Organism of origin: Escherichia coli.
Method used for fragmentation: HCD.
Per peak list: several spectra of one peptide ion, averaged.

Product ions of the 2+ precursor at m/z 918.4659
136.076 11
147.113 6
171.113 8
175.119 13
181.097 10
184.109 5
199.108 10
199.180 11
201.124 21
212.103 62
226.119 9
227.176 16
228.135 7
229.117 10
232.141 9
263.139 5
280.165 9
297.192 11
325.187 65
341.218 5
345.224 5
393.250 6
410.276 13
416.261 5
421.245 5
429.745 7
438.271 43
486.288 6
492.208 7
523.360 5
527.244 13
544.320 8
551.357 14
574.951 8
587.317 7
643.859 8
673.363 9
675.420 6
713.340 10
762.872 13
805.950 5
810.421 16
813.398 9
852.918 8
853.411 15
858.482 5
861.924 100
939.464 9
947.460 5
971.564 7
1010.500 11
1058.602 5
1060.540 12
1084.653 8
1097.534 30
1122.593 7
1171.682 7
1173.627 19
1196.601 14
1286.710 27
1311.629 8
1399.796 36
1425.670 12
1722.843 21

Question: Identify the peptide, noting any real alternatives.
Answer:
  IPTVNDVSAEHEQALGR (0.99)

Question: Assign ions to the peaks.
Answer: 861.924 y_16²⁺; 1097.534 y_10; 1722.843 y_16; 810.421 y_7; 853.411 y_16-NH3²⁺; 1196.601 y_11; 175.119 y_1; 527.244 internal PTVND; 762.872 y_14²⁺; 1425.670 y_13; 1010.500 y_9; 713.340 y_13²⁺; 673.363 y_6; 939.464 y_8; 813.398 y_15²⁺; 232.141 y_2; 1311.629 y_12; 852.918 y_16-H2O²⁺; 544.320 y_5; 393.250 b_4-H2O; 416.261 y_4; 345.224 y_3

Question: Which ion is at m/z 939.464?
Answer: At m/z 939.464: y_8, corresponding to the last 8 residues (EHEQALGR), charge 1+.

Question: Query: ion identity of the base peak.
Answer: At m/z 861.924 the ion is y_16²⁺, which denotes the last 16 residues (PTVNDVSAEHEQALGR), charge 2+.